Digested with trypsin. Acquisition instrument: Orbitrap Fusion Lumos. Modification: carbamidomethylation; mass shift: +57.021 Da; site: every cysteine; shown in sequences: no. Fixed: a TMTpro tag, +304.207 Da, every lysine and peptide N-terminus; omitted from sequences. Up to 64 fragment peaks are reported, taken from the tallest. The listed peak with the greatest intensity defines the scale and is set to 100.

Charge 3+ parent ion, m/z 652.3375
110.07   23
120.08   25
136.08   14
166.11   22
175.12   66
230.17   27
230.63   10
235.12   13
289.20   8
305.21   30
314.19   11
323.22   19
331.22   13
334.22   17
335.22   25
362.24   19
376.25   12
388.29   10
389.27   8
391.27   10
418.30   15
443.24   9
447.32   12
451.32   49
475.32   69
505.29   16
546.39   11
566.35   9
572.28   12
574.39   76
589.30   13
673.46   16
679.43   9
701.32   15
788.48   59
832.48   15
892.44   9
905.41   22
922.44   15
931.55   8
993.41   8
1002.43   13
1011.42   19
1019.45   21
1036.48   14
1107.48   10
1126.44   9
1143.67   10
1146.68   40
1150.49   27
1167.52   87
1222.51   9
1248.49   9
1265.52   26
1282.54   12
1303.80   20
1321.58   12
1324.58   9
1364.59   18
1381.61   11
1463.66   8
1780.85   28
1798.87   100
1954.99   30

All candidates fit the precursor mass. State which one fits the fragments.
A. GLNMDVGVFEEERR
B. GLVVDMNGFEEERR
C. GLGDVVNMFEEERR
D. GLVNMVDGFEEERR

B: GLVVDMNGFEEERR.

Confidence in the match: 0.99
Interpreted peaks: 120.08 [imm. F], 166.11 [y2++], 175.12 [y1], 230.63 [y3++], 305.21 [intact tag], 314.19 [y2-NH3], 331.22 [y2], 362.24 [b1], 443.24 [y3-NH3], 447.32 [a2], 475.32 [b2], 546.39 [a3], 572.28 [y4-NH3], 574.39 [b3], 589.30 [y4], 673.46 [b4], 701.32 [y5-NH3], 788.48 [b5], 905.41 [y7-NH3], 922.44 [y7], 1019.45 [y8-NH3], 1036.48 [y8], 1150.49 [y9-NH3], 1167.52 [y9], 1265.52 [y10-NH3], 1282.54 [y10], 1364.59 [y11-NH3], 1381.61 [y11], 1463.66 [y12-NH3], 1954.99 [p]